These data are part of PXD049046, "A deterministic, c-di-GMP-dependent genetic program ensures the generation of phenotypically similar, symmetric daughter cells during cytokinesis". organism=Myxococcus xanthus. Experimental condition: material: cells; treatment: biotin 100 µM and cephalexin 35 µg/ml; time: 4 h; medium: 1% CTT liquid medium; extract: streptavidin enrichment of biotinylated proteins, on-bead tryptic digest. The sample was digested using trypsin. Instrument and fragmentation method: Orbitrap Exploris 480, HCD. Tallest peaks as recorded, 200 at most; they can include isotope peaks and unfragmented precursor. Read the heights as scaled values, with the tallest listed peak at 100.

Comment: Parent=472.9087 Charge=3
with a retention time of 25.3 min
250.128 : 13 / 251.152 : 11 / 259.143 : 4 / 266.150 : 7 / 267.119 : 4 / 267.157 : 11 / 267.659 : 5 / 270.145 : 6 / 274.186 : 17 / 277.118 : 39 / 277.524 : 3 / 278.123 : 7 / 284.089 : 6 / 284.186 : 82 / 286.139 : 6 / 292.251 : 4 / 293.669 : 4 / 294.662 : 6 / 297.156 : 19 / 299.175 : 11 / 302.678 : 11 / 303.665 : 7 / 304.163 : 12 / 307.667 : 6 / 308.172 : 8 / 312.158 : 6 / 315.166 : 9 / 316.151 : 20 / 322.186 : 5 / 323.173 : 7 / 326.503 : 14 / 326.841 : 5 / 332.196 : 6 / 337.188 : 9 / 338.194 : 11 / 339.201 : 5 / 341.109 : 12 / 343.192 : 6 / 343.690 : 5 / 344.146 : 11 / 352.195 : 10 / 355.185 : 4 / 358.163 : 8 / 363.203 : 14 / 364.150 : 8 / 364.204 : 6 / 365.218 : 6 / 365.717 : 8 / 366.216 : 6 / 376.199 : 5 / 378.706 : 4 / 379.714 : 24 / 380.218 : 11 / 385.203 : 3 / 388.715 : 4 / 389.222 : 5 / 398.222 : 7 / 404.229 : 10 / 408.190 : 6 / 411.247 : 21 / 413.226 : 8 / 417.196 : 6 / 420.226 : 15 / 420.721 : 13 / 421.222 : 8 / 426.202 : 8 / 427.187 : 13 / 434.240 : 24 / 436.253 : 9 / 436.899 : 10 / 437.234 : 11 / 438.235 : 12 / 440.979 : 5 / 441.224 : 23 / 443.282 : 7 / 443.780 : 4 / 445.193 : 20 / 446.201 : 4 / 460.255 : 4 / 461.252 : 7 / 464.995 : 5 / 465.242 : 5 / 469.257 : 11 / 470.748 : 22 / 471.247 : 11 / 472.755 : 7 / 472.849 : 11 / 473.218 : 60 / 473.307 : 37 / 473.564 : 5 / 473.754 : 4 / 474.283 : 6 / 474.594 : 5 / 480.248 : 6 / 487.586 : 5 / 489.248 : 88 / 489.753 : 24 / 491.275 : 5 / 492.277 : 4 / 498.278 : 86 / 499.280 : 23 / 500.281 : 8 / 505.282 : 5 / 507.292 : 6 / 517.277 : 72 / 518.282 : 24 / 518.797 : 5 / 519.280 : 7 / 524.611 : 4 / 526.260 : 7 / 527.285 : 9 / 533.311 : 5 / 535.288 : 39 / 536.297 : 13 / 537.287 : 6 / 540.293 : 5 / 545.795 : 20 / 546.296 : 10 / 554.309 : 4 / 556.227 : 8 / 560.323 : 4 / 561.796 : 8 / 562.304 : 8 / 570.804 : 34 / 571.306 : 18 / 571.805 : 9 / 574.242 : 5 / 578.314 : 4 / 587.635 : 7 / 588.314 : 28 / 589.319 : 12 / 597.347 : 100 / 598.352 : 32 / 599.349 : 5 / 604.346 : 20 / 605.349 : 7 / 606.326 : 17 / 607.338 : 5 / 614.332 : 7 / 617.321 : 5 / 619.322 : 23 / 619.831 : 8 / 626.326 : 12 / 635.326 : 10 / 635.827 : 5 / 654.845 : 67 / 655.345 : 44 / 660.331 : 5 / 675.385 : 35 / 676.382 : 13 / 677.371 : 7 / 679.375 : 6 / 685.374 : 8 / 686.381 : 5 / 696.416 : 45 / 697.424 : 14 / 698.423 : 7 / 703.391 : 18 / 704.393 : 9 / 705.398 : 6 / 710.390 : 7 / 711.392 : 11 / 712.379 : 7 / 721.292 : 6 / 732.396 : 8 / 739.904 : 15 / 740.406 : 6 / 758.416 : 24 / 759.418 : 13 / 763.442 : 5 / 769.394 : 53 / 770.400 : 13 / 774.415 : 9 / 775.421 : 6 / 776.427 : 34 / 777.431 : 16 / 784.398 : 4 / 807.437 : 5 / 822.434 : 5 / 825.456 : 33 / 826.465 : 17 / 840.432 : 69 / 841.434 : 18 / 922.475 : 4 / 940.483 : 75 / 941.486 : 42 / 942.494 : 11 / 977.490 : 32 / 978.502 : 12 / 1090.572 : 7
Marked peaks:
* 597.347 = y5
* 498.278 = y4
* 940.483 = y8
* 696.416 = y6
* 941.486 = y8 isotope
* 277.118 = b2
* 570.804 = y10++
* 825.456 = y7
* 598.352 = y5 isotope
* 499.280 = y4 isotope
* 470.748 = y8++
* 411.247 = y3
* 316.151 = internal-SLD
* 445.193 = internal-ESLD
* 571.306 = y10++ isotope
* 274.186 = y2
* 826.465 = y7 isotope
* 697.424 = y6 isotope
* 626.326 = y11-H2O++
* 942.494 = y8 2nd isotope
* 471.247 = y8++ isotope
* 344.146 = internal-DEV
* 299.175 = y5++
* 404.229 = y7-H2O++
* 635.326 = y11++
* 527.285 = y9++
* 571.805 = y10++ 2nd isotope
* 500.281 = y4 2nd isotope
* 364.150 = b3
* 358.163 = internal-LDE
* 561.796 = y10-H2O++
* 698.423 = y6 2nd isotope
* 278.123 = b2 isotope
* 599.349 = y5 2nd isotope
* 635.827 = y11++ isotope
* 922.475 = y8-H2O
Candidate: FESLDEVVSHVR
Posterior probability: 0.99
Alternative assignments: -
PTMs: none
Theoretical neutral mass: 1415.7045 Da
Error: -0.2 ppm
Intensity explained: 29%
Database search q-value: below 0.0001
Order not fixed by the main ion series: V11-R12
Probably mixed in: LQGDGLAFIHAGGTLHER (4+, m/z 473.75): y2 304.163, y3 441.224, y4 554.309, b7 655.345, y6 712.379, y7 769.394, y8 840.432, y9 977.490, y10 1090.572